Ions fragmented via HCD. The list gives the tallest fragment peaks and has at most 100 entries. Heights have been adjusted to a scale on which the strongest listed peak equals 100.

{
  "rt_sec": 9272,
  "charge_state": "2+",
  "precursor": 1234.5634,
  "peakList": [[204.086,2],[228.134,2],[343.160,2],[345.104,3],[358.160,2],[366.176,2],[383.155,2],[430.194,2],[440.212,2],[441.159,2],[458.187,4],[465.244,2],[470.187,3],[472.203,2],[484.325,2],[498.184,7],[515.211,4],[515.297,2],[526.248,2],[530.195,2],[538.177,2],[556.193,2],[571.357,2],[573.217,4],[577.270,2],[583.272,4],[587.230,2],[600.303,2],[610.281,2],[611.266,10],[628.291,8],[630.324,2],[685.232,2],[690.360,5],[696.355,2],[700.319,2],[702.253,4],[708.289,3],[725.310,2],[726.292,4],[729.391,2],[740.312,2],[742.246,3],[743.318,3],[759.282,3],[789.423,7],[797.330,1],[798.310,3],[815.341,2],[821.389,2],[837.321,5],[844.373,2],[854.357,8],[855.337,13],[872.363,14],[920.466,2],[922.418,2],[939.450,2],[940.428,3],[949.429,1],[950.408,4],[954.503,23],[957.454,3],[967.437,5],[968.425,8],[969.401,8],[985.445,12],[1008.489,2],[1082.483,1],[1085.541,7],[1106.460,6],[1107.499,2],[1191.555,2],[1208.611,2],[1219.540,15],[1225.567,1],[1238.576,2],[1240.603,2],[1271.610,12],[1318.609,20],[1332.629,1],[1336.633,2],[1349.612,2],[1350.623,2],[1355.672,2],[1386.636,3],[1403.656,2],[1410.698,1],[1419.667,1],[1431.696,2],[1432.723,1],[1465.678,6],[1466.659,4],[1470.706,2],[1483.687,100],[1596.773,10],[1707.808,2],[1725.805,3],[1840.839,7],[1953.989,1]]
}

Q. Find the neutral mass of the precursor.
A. Neutral mass = 2 × (m/z − 1.00728) = 2467.112 Da.

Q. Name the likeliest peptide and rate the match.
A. GIDDNLDEIPDGEMPQVDHLVF
Reliability: 0.99
Lower-ranked matches: none

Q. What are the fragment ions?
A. int(NL) at 228.134; int(DNL) at 343.160; int(DDN) at 345.104; int(LDE) at 358.160; int(DHL) at 366.176; b4-H2O at 383.155; int(PQVD) at 440.212; int(IDDN) at 458.187; int(VDHL) at 465.244; int(NLDE) at 472.203; b5-NH3 at 498.184; b5 at 515.211; y4 at 515.297; int(PQVDH) at 577.270; b6-H2O at 610.281; b6-NH3 at 611.266; b6 at 628.291; y5 at 630.324; int(PQVDHL) at 690.360; b7-H2O at 725.310; b7-NH3 at 726.292; y6 at 729.391; b7 at 743.318; a8 at 844.373; b8-H2O at 854.357; b8-NH3 at 855.337; b8 at 872.363; y8 at 954.503; a9 at 957.454; b9-H2O at 967.437; b9-NH3 at 968.425; b9 at 985.445; y9 at 1085.541; p-H2O++ at 1225.567; y11 at 1271.610; y12 at 1386.636; y13-H2O at 1465.678; y13-NH3 at 1466.659; y13 at 1483.687; y14 at 1596.773; y15-H2O at 1707.808; y15 at 1725.805; y16 at 1840.839

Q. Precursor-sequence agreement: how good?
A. Calc. m/z 1234.5679, error -3.7 ppm.

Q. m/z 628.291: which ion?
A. m/z 628.291 represents b6, namely the first 6 residues (GIDDNL), charge 1+.

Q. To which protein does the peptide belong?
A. SEC23-interacting protein (SEC23IP, Q9Y6Y8), residues 427 to 448.

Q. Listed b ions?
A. b5, b6, b7, b8 and b9.